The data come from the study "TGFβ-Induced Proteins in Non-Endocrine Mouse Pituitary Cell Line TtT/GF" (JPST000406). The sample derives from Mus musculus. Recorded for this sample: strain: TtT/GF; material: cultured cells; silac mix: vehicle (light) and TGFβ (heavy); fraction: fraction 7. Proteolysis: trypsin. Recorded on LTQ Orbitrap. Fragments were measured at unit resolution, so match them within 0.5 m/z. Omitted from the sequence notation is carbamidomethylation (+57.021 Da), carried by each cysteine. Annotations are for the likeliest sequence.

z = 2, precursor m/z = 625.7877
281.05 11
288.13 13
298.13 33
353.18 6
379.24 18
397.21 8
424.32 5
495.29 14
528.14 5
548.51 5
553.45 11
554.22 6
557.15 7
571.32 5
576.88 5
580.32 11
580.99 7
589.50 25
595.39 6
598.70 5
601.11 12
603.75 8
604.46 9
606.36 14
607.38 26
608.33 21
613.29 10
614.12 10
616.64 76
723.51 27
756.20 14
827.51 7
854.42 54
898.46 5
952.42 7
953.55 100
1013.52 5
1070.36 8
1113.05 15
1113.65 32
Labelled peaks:
353.18,y3
424.32,y4
495.29,y5
723.51,y7
854.42,y8
953.55,y9
1113.65,y10
557.15,y10++
298.13,b2
397.21,b3
528.14,b4
756.20,b6
827.51,b7
898.46,b8
1070.36,b10
606.36,y6-H2O
607.38,y6-NH3
548.51,y10-H2O++
379.24,b3-H2O
616.64,parent-H2O++
Interpretation: HCVMVEAAGDR[Label:13C(6)]
P(correct): 99%
Modified residues: a heavy SILAC label on R11 | Elemental formula: C43[13C]6H81N17O17S2 | Mass error: -2.4 ppm | Matched intensity: 70% | Precursor neutral mass: 1249.561 Da | Order not shown by the fragments: V5-E6, G9-D10